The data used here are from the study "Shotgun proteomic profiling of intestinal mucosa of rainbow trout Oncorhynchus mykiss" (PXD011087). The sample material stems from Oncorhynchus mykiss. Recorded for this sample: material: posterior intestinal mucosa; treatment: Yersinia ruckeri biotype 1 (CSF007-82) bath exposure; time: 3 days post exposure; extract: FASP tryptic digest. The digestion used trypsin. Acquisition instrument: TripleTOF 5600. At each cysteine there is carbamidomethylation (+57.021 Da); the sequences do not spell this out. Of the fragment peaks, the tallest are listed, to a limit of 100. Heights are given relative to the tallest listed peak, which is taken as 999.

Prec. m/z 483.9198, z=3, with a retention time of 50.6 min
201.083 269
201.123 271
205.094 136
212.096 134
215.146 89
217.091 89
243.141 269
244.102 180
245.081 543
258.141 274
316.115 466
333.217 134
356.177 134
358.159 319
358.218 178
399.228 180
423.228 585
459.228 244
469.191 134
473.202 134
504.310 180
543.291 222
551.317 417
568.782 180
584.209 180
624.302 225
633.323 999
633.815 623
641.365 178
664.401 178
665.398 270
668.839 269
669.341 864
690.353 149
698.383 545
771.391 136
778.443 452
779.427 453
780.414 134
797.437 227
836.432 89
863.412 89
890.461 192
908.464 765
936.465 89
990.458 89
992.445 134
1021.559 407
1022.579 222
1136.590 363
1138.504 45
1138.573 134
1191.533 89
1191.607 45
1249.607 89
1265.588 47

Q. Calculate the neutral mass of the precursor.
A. The m/z less the proton mass (1.00728), all multiplied by 3, is 1448.738 Da.

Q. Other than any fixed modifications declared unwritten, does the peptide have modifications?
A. The answer is no.

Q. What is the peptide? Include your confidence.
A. IAEDIEDLKFEK (confident)

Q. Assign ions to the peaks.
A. 258.141 y2-H2O; 316.115 int. AED; 358.159 int. EDI; 423.228 y3; 551.317 y4; 624.302 y10-H2O^2+; 633.323 y10^2+; 664.401 y5; 668.839 y11^2+; 779.427 y6; 890.461 y7-H2O; 908.464 y7; 1021.559 y8; 1136.590 y9

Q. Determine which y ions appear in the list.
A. y3, y4, y5, y6, y7, y8, y9, y10 and y11.

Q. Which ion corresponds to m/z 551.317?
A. The peak at m/z 551.317 is the ion y4, which here means the last 4 residues (KFEK), charge 1+.